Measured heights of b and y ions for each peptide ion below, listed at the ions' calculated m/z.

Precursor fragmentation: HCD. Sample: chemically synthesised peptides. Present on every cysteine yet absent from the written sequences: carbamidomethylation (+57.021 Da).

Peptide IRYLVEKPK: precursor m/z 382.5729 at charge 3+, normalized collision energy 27
<pre>
147.113 | 5 y1+
186.634 | 1 y3++
217.132 | 3 b3++
244.166 | 61 y2+
251.155 | 2 y4++
270.192 | 14 b2+
273.674 | 4 b4++
300.689 | 8 y5++
323.208 | 1 b5++
372.261 | 16 y3+
387.729 | 1 b6++
433.256 | 47 b3+
438.763 | 1 y7++
451.777 | 1 b7++
500.303 | 3 b8++
501.303 | 68 y4+
516.814 | 15 y8++
546.340 | 100 b4+
600.372 | 32 y5+
645.408 | 14 b5+
713.456 | 1 y6+
774.451 | 7 b6+
902.546 | 3 b7+
</pre>

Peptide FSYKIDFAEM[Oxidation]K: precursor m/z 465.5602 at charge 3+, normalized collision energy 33
<pre>
147.113 | 38 y1+
235.108 | 56 b2+
247.618 | 4 y4++
294.148 | 100 y2+
321.152 | 5 y5++
377.692 | 2 b6++
398.171 | 2 b3+
423.191 | 31 y3+
486.745 | 2 b8++
494.228 | 73 y4+
499.255 | 82 y8++
526.266 | 9 b4+
580.786 | 26 y9++
624.302 | 60 y10++
639.350 | 12 b5+
754.377 | 27 b6+
756.323 | 87 y6+
869.407 | 98 y7+
901.445 | 5 b7+
972.483 | 2 b8+
997.502 | 28 y8+
</pre>

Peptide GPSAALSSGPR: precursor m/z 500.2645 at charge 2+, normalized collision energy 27
<pre>
155.081 | 37 b2+
175.119 | 11 y1+
242.114 | 29 b3+
272.172 | 6 y2+
313.151 | 22 b4+
329.193 | 17 y3+
344.193 | 3 y7++
384.188 | 23 b5+
416.225 | 28 y4+
471.754 | 26 y10++
497.272 | 21 b6+
503.257 | 100 y5+
584.304 | 7 b7+
616.341 | 81 y6+
687.378 | 90 y7+
728.357 | 4 b9+
758.416 | 36 y8+
845.448 | 58 y9+
</pre>

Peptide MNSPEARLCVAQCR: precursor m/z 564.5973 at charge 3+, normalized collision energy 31
<pre>
175.119 | 4 y1+
246.091 | 23 b2+
267.626 | 1 y4++
317.160 | 1 y5++
333.123 | 8 b3+
335.150 | 1 y2+
397.176 | 1 y6++
463.208 | 3 y3+
531.768 | 3 y8++
534.245 | 8 y4+
567.287 | 28 y9++
631.808 | 19 y10++
633.314 | 4 y5+
679.321 | 2 b12++
680.335 | 100 y11++
723.851 | 93 y12++
780.872 | 59 y13++
786.356 | 2 b7+
793.344 | 2 y6+
906.428 | 2 y7+
</pre>

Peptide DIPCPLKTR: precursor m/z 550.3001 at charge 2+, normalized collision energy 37
<pre>
175.119 | 6 y1+
229.118 | 3 b2+
259.176 | 1 y4++
276.167 | 3 y2+
307.703 | 6 y5++
326.171 | 1 b3+
387.718 | 13 y6++
404.262 | 5 y3+
436.245 | 26 y7++
492.787 | 1 y8++
517.346 | 4 y4+
614.398 | 100 y5+
774.429 | 15 y6+
871.482 | 44 y7+
</pre>

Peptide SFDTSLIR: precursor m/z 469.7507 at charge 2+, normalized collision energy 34
<pre>
175.119 | 13 y1+
235.108 | 15 b2+
288.203 | 4 y2+
350.135 | 5 b3+
401.287 | 6 y3+
451.182 | 1 b4+
488.319 | 16 y4+
589.367 | 44 y5+
704.394 | 100 y6+
851.462 | 3 y7+
</pre>

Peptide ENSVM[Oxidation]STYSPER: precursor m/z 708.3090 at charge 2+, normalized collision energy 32
<pre>
175.119 | 14 y1+
244.093 | 12 b2+
304.162 | 1 y2+
331.125 | 16 b3+
401.214 | 37 y3+
430.193 | 2 b4+
488.246 | 39 y4+
493.716 | 3 y8++
543.250 | 2 y9++
577.229 | 2 b5+
651.310 | 38 y5+
752.357 | 34 y6+
839.389 | 100 y7+
986.425 | 67 y8+
1085.493 | 9 y9+
1172.525 | 12 y10+
</pre>

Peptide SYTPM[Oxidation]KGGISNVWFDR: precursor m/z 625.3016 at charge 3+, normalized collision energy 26
<pre>
175.119 | 10 y1+
251.103 | 45 b2+
290.146 | 5 y2+
312.150 | 7 y4++
352.150 | 26 b3+
361.685 | 4 y5++
437.214 | 28 y3+
576.771 | 4 b11++
623.294 | 100 y4+
626.306 | 26 b12++
639.833 | 6 y11++
713.351 | 7 y12++
719.345 | 2 b13++
722.362 | 15 y5+
761.877 | 89 y13++
812.401 | 52 y14++
836.405 | 13 y6+
838.376 | 7 b8+
923.437 | 17 y7+
951.460 | 6 b9+
1038.492 | 2 b10+
1150.564 | 7 y10+
1152.535 | 6 b11+
1251.604 | 2 b12+
1278.659 | 4 y11+
</pre>

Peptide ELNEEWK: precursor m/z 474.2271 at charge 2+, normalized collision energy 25
<pre>
147.113 | 40 y1+
243.134 | 13 b2+
333.192 | 63 y2+
353.164 | 23 y5++
357.177 | 2 b3+
409.706 | 5 y6++
462.235 | 40 y3+
486.219 | 1 b4+
591.277 | 42 y4+
615.262 | 1 b5+
705.320 | 100 y5+
818.404 | 6 y6+
</pre>

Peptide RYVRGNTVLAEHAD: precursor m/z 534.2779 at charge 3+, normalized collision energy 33
<pre>
134.045 | 3 y1+
205.082 | 5 y2+
288.174 | 1 b4++
342.141 | 4 y3+
471.183 | 1 y4+
473.764 | 2 b8++
530.307 | 5 b9++
542.221 | 1 y5+
565.825 | 13 b10++
630.346 | 100 b11++
655.305 | 2 y6+
698.876 | 8 b12++
</pre>